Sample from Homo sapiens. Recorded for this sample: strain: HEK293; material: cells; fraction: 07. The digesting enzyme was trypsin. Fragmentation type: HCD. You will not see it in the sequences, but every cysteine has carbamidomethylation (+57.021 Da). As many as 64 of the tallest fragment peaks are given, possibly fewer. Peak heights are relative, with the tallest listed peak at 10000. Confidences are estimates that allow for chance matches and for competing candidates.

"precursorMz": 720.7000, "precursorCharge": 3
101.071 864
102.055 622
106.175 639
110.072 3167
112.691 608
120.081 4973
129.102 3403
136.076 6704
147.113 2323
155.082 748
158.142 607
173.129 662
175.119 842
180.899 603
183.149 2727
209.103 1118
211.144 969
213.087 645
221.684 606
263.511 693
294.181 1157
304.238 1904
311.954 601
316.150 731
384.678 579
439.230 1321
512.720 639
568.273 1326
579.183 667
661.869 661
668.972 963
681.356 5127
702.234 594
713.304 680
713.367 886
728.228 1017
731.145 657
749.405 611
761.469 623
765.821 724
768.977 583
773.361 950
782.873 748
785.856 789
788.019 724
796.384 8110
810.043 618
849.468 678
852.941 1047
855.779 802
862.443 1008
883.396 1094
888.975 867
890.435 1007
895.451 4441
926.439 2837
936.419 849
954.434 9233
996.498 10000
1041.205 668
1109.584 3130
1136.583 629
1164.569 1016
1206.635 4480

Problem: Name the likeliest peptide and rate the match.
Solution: LRDM[+15.9949]TYSAPITVDIEYTR (0.99)

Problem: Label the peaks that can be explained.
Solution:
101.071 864 ?
102.055 622 Imm-E
106.175 639 ?
110.072 3167 ?
112.691 608 ?
120.081 4973 ?
129.102 3403 ?
136.076 6704 Imm-Y
147.113 2323 ?
155.082 748 ?
158.142 607 ?
173.129 662 ?
175.119 842 y1
180.899 603 ?
183.149 2727 internal-PI-CO
209.103 1118 ?
211.144 969 internal-PI
213.087 645 ?
221.684 606 ?
263.511 693 ?
294.181 1157 ?
304.238 1904 ?
311.954 601 ?
316.150 731 internal-TVD
384.678 579 ?
439.230 1321 y3
512.720 639 ?
568.273 1326 y4
579.183 667 ?
661.869 661 ?
668.972 963 ?
681.356 5127 y5
702.234 594 ?
713.304 680 ?
713.367 886 ?
728.228 1017 ?
731.145 657 ?
749.405 611 ?
761.469 623 ?
765.821 724 ?
768.977 583 ?
773.361 950 ?
782.873 748 ?
785.856 789 ?
788.019 724 ?
796.384 8110 y6
810.043 618 ?
849.468 678 ?
852.941 1047 ?
855.779 802 ?
862.443 1008 ?
883.396 1094 b7
888.975 867 ?
890.435 1007 b8-CH4SO
895.451 4441 y7
926.439 2837 a8
936.419 849 b8-H2O
954.434 9233 b8
996.498 10000 y8
1041.205 668 ?
1109.584 3130 y9
1136.583 629 a10
1164.569 1016 b10
1206.635 4480 y10

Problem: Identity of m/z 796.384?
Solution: The identity of the m/z 796.384 peak is y6: the last 6 residues (DIEYTR), charge 1+.

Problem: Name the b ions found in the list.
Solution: b7, b8 and b10.